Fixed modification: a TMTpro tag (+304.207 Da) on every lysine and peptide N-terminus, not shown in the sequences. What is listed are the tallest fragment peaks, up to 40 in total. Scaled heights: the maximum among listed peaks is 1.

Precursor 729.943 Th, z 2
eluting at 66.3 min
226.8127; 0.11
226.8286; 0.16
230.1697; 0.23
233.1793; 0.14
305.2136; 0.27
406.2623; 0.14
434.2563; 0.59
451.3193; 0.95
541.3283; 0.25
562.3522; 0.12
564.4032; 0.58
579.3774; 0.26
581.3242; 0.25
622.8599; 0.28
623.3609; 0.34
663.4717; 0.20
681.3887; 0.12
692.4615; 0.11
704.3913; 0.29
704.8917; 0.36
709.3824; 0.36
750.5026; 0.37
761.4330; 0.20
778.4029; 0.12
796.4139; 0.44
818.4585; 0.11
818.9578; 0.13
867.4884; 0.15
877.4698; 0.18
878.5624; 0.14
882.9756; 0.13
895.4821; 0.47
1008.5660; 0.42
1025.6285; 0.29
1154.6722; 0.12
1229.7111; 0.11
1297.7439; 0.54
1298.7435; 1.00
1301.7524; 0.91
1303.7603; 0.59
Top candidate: EFQSVLK
ID confidence: near certain, 99%
Calculated monoisotopic mass: 1457.8739 Da
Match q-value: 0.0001
Source protein: Aspartate ammonia-lyase (aspA, Q6MJC4)
Position in protein: 184-190
Protein's organism: Bdellovibrio bacteriovorus
Fragment annotation:
226.8127; 0.11 unknown
226.8286; 0.16 unknown
230.1697; 0.23 unknown
233.1793; 0.14 unknown
305.2136; 0.27 tag ion
406.2623; 0.14 a1
434.2563; 0.59 b1
451.3193; 0.95 y1
541.3283; 0.25 unknown
562.3522; 0.12 unknown
564.4032; 0.58 y2
579.3774; 0.26 unknown
581.3242; 0.25 b2
622.8599; 0.28 unknown
623.3609; 0.34 unknown
663.4717; 0.20 y3
681.3887; 0.12 a3
692.4615; 0.11 unknown
704.3913; 0.29 unknown
704.8917; 0.36 unknown
709.3824; 0.36 b3
750.5026; 0.37 y4
761.4330; 0.20 unknown
778.4029; 0.12 b4-H2O
796.4139; 0.44 b4
818.4585; 0.11 unknown
818.9578; 0.13 unknown
867.4884; 0.15 a5
877.4698; 0.18 b5-H2O
878.5624; 0.14 y5
882.9756; 0.13 unknown
895.4821; 0.47 b5
1008.5660; 0.42 b6
1025.6285; 0.29 y6
1154.6722; 0.12 unknown
1229.7111; 0.11 unknown
1297.7439; 0.54 unknown
1298.7435; 1.00 unknown
1301.7524; 0.91 unknown
1303.7603; 0.59 unknown

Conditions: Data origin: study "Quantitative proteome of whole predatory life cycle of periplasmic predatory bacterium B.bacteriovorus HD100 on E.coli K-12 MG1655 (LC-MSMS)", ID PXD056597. Sample organism: Bdellovibrio bacteriovorus HD100. Recorded for this sample: strain: HD100 and K-12 MG1655; material: cell pellet; genotype: wild type; medium: Ca/HEPES buffer. Proteolysis: trypsin. The mass spectrometer was Orbitrap Fusion Lumos.